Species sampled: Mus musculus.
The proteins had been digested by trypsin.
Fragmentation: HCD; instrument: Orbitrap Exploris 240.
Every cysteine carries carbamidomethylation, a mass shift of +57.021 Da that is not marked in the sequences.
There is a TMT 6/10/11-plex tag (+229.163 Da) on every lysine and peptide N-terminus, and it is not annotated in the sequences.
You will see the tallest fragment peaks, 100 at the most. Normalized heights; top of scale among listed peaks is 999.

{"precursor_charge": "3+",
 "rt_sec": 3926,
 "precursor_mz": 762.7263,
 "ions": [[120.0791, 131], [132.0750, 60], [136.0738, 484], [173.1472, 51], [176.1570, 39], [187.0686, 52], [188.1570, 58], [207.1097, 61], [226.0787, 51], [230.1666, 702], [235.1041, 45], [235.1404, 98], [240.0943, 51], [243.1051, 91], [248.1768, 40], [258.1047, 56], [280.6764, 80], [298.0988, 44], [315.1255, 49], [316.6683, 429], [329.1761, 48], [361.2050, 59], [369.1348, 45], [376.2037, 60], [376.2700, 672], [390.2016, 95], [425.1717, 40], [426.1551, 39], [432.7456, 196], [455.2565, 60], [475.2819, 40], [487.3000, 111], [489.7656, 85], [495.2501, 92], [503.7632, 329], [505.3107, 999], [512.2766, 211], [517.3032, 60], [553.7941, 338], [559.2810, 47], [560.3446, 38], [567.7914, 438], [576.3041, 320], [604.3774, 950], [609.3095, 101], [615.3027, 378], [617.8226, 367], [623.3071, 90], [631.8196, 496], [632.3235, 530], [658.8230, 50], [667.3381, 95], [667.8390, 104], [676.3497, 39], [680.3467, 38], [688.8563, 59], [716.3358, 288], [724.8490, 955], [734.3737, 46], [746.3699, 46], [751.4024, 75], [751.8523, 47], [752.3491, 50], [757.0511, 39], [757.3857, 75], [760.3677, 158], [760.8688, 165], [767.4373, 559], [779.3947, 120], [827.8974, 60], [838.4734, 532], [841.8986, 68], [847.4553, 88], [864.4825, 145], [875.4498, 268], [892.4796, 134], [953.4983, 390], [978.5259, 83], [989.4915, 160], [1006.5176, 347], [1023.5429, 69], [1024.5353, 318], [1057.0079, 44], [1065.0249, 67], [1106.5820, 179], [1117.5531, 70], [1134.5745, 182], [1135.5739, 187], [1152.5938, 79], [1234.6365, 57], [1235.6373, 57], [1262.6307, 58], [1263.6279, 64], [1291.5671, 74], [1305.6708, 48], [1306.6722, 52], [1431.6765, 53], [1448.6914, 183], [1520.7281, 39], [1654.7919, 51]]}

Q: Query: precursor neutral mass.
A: Take the m/z, subtract 1.00728, multiply what remains by 3, and you get 2285.157 Da.

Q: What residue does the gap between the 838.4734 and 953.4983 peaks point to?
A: They sit 115.0249 apart, and that matches aspartate (D) (residue mass 115.0269).

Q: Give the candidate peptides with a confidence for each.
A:
1) MRDFINQQADAYVEK [0.99]

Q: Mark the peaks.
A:
y2 505.31
b10^2 724.85
y3 604.38
cleaved tag 230.17
y1 376.27
y4 767.44
y5 838.47
b3 632.32
b8^2 631.82
imm. Y 136.07
b7^2 567.79
b3^2 316.67
y6 953.50
b3-17 615.30
b6 1006.52
b6^2 503.76
y7 1024.54
b10-17^2 716.34
b5-17 875.45
y8-17 1135.57
b10 1448.69
b7 1134.57
a7 1106.58
b11^2 13C 760.87
b6-17 989.49
b11^2 760.37
a5 864.48
b5 892.48
imm. F 120.08
b4 779.39
y2-18 487.30
b9^2 13C 667.84
b4^2 390.20
b9^2 667.34
b6-17^2 495.25
int(NQ) 243.11
b8-17^2 623.31
a6 978.53
y8 1152.59
a4 751.40
p-17^3 13C 757.39
b7-17 1117.55
b12^2 841.90
y9-17 1263.63
int(AY-28) 207.11
b2 517.30
b1 361.21
b8 1262.63
a8 13C 1235.64
a8 1234.64
int(ADA) 258.10
b10-17 1431.68
int(AD) 187.07
b11-17^2 13C 752.35
b9-17^2 658.82
int(QAD) 315.13
b11-17^2 751.85
b7-17^2 559.28
int(AY) 235.10
p-17^3 757.05

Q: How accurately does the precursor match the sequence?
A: The expected m/z is 762.7366, making the error -13.5 ppm.